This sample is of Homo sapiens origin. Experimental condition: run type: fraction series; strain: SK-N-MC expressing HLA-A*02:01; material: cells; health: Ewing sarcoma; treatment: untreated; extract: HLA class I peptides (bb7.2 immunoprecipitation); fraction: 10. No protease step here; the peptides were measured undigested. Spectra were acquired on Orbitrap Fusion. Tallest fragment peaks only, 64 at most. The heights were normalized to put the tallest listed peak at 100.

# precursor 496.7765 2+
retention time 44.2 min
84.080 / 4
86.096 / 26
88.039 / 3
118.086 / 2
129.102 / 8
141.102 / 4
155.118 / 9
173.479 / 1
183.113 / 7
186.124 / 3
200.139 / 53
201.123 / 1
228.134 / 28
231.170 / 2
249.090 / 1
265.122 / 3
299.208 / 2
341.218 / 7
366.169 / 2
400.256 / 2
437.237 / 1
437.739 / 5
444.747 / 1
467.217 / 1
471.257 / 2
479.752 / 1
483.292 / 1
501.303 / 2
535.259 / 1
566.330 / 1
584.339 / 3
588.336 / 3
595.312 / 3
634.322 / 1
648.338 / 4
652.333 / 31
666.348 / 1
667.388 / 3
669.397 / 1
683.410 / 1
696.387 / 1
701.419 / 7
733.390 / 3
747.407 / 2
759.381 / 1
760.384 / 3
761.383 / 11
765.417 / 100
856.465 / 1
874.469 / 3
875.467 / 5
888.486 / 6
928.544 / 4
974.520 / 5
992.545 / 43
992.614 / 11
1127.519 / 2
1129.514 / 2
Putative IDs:
#1 NILGKTTM(ox)V - firm
Mods: oxidation on M8; Molecular formula: C42H77N11O14S; Mass error: +1.2 ppm; Bonds covered: 7 of 8; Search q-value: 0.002; Source protein: Tyrosine-protein phosphatase non-receptor type 13 (PTPN13, Q12923); Location: 2325-2333; Precursor neutral mass: 991.538 Da; Order not shown by the fragments: N1-I2
Peaks accounted for: 84.080: imm. K-NH3 | 86.096: imm. L/I | 118.086: y1 | 186.124: int. GK | 200.139: a2 | 201.123: y2-CH4SO | 228.134: b2 | 249.090: int. TM(ox) | 265.122: y2 | 299.208: int. LGK | 341.218: b3 | 366.169: y3 | 400.256: int. LGKT | 467.217: y4 | 588.336: y6-CH4SO | 595.312: y5 | 634.322: y6-H2O | 652.333: y6 | 701.419: y7-CH4SO | 747.407: y7-H2O | 765.417: y7 | 875.467: b8 | 992.545: precursor